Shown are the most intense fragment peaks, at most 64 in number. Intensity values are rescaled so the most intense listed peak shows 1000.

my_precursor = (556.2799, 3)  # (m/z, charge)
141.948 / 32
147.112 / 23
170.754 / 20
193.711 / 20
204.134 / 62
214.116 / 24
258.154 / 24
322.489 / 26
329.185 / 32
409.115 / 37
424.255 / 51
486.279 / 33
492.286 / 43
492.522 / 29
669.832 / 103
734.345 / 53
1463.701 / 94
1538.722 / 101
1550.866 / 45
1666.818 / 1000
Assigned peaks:
147.112  y1
204.134  y2
329.185  b3
669.832  y17^2
734.345  y18^2
1463.701  b18
1538.722  y19
1666.818  p
Putative peptide: KAEGGGGGGRPGAPAAGDGK
Conf.: high
Modifications: none
Molecular formula: C67H111N25O25
Monoisotopic mass: 1665.8183 Da
Mass error: -0.3 ppm
Share of listed intensity explained: 79%
Cleavages seen: 5 of 19
Observed mass: 1665.818 Da
Order not shown by the fragments: G4-D18

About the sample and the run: Sample from Homo sapiens. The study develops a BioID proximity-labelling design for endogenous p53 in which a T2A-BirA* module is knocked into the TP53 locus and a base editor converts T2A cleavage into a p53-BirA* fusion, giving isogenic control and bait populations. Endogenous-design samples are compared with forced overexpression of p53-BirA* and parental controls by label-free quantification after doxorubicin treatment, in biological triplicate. Conditions of this sample: strain: HCT116; material: cells; treatment: doxorubicin and biotin; dose: doxorubicin 1 µM; biotin 50 µM; time: 24 h; medium: McCoy's 5A with dialyzed FBS; extract: streptavidin enrichment of biotinylated proteins. Protease used: trypsin. Tandem mass spectra were obtained on Q Exactive. Fragments with a clear isotope pattern were recalculated as singly charged ions.